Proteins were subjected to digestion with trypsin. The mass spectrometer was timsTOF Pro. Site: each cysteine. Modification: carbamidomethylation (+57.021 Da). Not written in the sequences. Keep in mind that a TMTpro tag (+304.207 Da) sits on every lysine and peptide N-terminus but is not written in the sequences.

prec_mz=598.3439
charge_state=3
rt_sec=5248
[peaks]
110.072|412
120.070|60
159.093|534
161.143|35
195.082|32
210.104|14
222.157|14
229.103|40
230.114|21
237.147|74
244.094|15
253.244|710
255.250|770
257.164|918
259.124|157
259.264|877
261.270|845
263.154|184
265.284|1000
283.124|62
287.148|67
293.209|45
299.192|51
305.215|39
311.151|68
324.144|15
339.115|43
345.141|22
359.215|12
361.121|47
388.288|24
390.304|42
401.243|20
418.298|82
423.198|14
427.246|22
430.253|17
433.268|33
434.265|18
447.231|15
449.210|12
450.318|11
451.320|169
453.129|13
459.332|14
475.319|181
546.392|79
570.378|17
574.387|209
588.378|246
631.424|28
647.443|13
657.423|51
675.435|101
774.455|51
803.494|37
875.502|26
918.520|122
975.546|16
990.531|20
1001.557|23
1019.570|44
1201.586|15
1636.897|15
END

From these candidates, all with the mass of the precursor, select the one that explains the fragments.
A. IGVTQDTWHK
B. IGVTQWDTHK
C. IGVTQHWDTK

The answer is A, IGVTQDTWHK. For the b and y ions, the match counts are 12 for A, 8 for B and 8 for C.

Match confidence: high
Peak identities:
159.093	Imm-W
110.072	Imm-H
588.378	y2
574.387	b3
475.319	b2
451.320	y1
918.520	b6
675.435	b4
418.298	b1
546.392	a3
774.455	y3
657.423	b4-18
1019.570	b7
390.304	a1
305.215	tag ion
803.494	b5
875.502	y4
1001.557	b7-18
345.141	int TQD
990.531	y5
647.443	a4